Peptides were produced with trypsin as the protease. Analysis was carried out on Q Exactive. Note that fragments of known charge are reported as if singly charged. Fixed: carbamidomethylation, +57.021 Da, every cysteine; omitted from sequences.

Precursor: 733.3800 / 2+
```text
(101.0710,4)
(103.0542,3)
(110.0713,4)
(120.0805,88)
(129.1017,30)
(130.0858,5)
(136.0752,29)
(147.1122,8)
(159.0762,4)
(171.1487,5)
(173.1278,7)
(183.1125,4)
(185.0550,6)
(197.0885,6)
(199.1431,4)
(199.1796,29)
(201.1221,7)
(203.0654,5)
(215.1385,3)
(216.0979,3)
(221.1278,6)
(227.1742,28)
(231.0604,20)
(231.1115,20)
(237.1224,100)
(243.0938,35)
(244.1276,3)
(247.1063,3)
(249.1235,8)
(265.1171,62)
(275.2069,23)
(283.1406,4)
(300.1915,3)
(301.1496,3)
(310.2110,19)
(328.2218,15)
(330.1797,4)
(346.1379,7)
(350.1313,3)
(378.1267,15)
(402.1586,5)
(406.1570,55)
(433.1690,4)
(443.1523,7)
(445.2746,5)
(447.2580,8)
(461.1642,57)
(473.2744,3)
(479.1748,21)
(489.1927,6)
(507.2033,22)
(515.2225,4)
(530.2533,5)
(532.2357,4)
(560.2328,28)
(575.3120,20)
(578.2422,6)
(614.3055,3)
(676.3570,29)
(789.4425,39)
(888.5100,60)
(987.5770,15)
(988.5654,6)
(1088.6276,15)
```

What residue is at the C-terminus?
Lysine (K).

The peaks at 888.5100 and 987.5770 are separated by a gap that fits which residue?
The match is valine (V): gap 99.0670, residue mass 99.0684.

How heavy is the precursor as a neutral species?
Subtract 1.00728 from the m/z and multiply the result by 2: 1464.745 Da.

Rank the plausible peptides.
  DDFTVVLTGAGDKK | 99%

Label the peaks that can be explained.
147.1122 is y(1), 275.2069 is y(2), 447.2580 is y(4), 575.3120 is y(6), 676.3570 is y(7), 789.4425 is y(8), 888.5100 is y(9), 987.5770 is y(10), 1088.6276 is y(11), 231.0604 is b(2), 378.1267 is b(3), 479.1748 is b(4), 578.2422 is b(5), 129.1017 is y(1)-H2O, 130.0858 is y(1)-NH3, 461.1642 is b(4)-H2O, 560.2328 is b(5)-H2O, 203.0654 is a(2), 350.1313 is a(3), 159.0762 is internal TG, 171.1487 is internal VV-CO, 173.1278 is internal TV-CO, 183.1125 is internal TV-H2O, 199.1431 is internal VV, 201.1221 is internal TV, 215.1385 is internal LT, 221.1278 is internal FT-CO, 231.1115 is internal FT-H2O, 244.1276 is internal DK, 249.1235 is internal FT, 300.1915 is internal TVV, 301.1496 is internal GDK, 120.0805 is immonium F

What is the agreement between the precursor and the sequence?
With a calculated m/z of 733.3803, the error comes to -0.4 ppm.

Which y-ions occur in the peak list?
y1, y2, y4, y6, y7, y8, y9, y10 and y11.

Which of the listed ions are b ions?
b2, b3, b4 and b5.

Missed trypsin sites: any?
It contains 1, located after K13.